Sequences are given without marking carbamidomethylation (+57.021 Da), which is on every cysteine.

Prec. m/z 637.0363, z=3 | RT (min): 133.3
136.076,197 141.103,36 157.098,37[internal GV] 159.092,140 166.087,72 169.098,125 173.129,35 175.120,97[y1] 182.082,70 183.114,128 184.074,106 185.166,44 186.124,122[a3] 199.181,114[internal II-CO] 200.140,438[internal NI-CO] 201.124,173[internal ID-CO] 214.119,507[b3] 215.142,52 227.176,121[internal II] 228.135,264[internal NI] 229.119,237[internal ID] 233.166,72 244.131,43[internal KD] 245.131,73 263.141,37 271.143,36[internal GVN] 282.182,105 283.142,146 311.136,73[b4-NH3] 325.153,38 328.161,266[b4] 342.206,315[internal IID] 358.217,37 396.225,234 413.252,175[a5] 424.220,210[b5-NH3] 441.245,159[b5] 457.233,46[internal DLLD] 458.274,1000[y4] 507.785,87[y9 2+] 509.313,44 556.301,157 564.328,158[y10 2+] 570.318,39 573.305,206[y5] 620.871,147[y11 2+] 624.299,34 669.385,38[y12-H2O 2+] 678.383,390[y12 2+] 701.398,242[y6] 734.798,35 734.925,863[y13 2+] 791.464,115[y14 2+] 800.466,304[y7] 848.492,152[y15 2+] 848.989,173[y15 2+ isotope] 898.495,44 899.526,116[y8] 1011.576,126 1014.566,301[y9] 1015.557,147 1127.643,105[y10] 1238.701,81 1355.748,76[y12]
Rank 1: GGVNIIDLLDVVKDPVSR
Match probability: 0.99
Close rivals: none in contention
Mods: none | Molecular formula: C84H145N23O27 | Mass error: +10.0 ppm | Share of listed intensity explained: 76% | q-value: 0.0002 | From protein: non-specific serine/threonine protein kinase (NEMVEDRAFT_v1g166091, A7S3V6) | Residues: 91-108 | Organism: Nematostella vectensis | Observed mass: 1908.087 Da

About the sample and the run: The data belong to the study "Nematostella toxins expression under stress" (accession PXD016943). Organism: Nematostella vectensis. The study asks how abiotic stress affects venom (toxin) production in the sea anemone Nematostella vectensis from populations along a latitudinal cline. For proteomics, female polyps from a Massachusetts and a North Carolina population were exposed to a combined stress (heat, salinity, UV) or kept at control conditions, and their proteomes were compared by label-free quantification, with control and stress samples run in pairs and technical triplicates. Three female polyps per tube frozen in liquid nitrogen, lysed in 8 M urea/400 mM ammonium bicarbonate, centrifuged, BCA assay; 10 µg protein analysed by LC-MS/MS on Q Exactive Plus, label-free quantification, technical triplicates. Experimental condition: material: whole polyps (3 females pooled); strain: North Carolina population; treatment: control (20 °C, normal conditions). The peptides result from digestion with trypsin. Fragmentation mode: HCD.